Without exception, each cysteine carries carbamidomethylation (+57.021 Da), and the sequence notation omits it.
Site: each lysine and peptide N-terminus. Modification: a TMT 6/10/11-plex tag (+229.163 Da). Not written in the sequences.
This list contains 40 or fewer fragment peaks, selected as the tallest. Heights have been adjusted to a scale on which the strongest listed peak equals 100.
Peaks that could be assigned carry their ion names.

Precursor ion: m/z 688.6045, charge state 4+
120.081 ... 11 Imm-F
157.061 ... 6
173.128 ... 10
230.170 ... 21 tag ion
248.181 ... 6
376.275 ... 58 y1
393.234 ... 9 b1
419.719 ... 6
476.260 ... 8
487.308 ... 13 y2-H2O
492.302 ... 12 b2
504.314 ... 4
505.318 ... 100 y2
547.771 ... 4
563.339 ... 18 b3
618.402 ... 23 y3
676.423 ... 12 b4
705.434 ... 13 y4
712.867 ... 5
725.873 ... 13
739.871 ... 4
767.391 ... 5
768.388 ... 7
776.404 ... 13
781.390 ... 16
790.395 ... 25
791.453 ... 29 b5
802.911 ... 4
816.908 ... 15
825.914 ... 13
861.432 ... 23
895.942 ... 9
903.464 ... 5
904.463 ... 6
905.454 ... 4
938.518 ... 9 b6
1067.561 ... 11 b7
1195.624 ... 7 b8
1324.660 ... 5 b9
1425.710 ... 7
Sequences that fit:
* YVALDFEQEM(ox)ATAASSSSLEK	90%
Monoisotopic mass: 2750.3726 Da | Share of listed intensity explained: 62% | Bonds covered: 13 of 20 | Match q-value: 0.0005 | Neutral mass: 2750.389 Da | Specificity: one end was not made by the enzyme

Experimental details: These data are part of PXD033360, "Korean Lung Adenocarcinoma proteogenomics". Origin (species): Homo sapiens. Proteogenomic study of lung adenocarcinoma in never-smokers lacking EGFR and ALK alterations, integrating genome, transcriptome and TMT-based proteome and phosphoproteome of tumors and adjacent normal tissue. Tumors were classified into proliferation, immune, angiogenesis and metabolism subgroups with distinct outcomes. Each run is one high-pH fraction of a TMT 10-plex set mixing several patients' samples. Sample details: material: lung tissue; clinical group: never-smoker lung adenocarcinoma without EGFR or ALK alteration; extract: tryptic peptides, high-pH reversed-phase fraction, global proteome; fraction: 13. Digestion enzyme: trypsin. These are HCD spectra acquired on Q Exactive.